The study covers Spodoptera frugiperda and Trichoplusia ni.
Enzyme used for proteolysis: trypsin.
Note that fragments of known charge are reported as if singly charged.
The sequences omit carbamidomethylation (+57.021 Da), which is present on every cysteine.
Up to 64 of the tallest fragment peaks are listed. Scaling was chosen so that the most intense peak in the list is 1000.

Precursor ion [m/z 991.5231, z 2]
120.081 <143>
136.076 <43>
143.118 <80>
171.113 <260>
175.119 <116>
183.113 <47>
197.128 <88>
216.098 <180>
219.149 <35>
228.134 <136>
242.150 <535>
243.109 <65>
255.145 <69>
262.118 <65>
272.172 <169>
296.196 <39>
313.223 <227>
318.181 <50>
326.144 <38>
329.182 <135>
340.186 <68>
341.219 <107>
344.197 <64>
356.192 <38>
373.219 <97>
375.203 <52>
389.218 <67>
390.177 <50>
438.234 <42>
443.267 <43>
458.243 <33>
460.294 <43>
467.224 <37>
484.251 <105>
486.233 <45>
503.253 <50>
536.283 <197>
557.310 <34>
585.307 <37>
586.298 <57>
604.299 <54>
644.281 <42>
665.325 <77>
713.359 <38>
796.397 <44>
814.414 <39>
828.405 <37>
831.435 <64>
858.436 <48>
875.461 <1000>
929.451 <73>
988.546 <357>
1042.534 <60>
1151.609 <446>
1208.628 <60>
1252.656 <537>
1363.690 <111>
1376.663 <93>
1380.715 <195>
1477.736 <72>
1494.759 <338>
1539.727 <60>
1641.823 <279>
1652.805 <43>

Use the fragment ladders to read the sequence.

In neutral form, the 2+ precursor at m/z 991.5231 has a mass of 1981.032 Da.

The y-ion series, read from the C-terminus, with a start of 19.018 (water plus a proton):
y1 175.119: +156.101 = R
y2 272.172: +97.053 = P
y3 373.219: +101.047 = T
y4 536.283: +163.064 = Y
y5 665.325: +129.042 = E
y7 875.461: +210.136 = possibly L/I + P (order not shown)
y8 988.546: +113.085 = L/I
y9 1151.609: +163.063 = Y
y10 1252.656: +101.047 = T
y11 1380.715: +128.059 = Q
y12 1494.759: +114.044 = N
y13 1641.823: +147.064 = F
Mass difference, last y ion to MH+: 340.22 = a stretch of undetermined residues

From a start of one proton (1.007), the b ions read from the N-terminal end:
b2 171.113: +170.106 = possibly A + V, or G + L/I (order not shown)
b3 242.150: +71.037 = A
b4 341.219: +99.069 = V
b? 831.435: +490.216 = a stretch of undetermined residues

That gives {170.106}AVFNQTYL{210.136}EYTPR; these steps do not settle the rest. Mass does not tell L from I, so L stands for either.

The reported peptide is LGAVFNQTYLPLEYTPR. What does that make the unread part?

170.106 Da is LG, whose residues add up to 170.106.
210.136 Da is PL, whose residues add up to 210.137.
Calculated mass 1981.031 Da; observed 1981.032 Da.

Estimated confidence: 99%
Ions assigned: 175.119 y(1); 272.172 y(2); 373.219 y(3); 536.283 y(4); 665.325 y(5); 875.461 y(7); 988.546 y(8); 1151.609 y(9); 1252.656 y(10); 1380.715 y(11); 1494.759 y(12); 1641.823 y(13); 171.113 b(2); 242.150 b(3); 341.219 b(4); 831.435 b(8); 255.145 y(2)-NH3; 356.192 y(3)-NH3; 858.436 y(7)-NH3; 1363.690 y(11)-NH3; 1477.736 y(12)-NH3; 585.307 b(6)-NH3; 713.359 b(7)-NH3; 814.414 b(8)-NH3; 143.118 a(2); 313.223 a(4); 228.134 internal GAV; 243.109 internal NQ; 262.118 internal FN; 318.181 internal AVF; 340.186 internal PLE; 375.203 internal GAVF; 390.177 internal FNQ; 503.253 internal PLEY; 604.299 internal PLEYT; 120.081 Imm-F; 136.076 Imm-Y